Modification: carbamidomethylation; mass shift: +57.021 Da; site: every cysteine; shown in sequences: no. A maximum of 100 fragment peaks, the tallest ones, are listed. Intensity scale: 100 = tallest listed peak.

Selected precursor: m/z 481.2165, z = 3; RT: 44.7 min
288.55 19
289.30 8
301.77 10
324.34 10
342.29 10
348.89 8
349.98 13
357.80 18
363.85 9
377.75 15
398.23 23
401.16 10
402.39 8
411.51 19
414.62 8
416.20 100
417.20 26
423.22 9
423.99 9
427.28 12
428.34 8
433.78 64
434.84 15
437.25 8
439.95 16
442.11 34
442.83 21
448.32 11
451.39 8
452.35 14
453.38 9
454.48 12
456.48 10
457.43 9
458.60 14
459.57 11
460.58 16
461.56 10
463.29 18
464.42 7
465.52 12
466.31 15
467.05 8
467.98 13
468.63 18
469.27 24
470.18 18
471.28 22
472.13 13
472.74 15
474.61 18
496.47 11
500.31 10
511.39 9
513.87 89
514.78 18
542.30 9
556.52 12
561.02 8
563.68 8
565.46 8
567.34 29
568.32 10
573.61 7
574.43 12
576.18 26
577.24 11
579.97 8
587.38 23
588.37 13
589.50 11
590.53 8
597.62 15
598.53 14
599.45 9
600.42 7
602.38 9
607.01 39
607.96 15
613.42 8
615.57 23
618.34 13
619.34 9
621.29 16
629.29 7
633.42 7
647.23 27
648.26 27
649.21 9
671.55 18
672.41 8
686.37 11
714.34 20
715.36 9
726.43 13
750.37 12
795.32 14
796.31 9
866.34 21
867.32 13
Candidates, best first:
1) CPLNYFACPSGR - 0.90
Mass error: -0.1 ppm | Bond coverage: 4 of 11 | Source protein: Prolow-density lipoprotein receptor-related protein 1 (Lrp1, Q91ZX7)
Fragment assignments:
* 416.20 = y4
* 513.87 = b8(2+)
* 433.78 = b7(2+)
* 648.26 = b5
* 647.23 = y6
* 576.18 = y5
* 417.20 = y4 M+1
* 866.34 = b7
* 795.32 = b6
* 867.32 = b7 M+1
* 577.24 = y5 M+1
* 324.34 = y6(2+)
* 649.21 = b5 M+1
* 796.31 = b6 M+1
* 629.29 = y6-H2O

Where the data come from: The sample originates from Mus musculus. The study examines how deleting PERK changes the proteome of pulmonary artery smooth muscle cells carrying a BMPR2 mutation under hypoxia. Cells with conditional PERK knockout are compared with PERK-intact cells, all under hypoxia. Sample conditions: material: pulmonary artery smooth muscle cells; treatment: hypoxia. Digest: trypsin. Measured on Orbitrap Fusion ETD. MS2 resolution: low (0.5 m/z tolerance).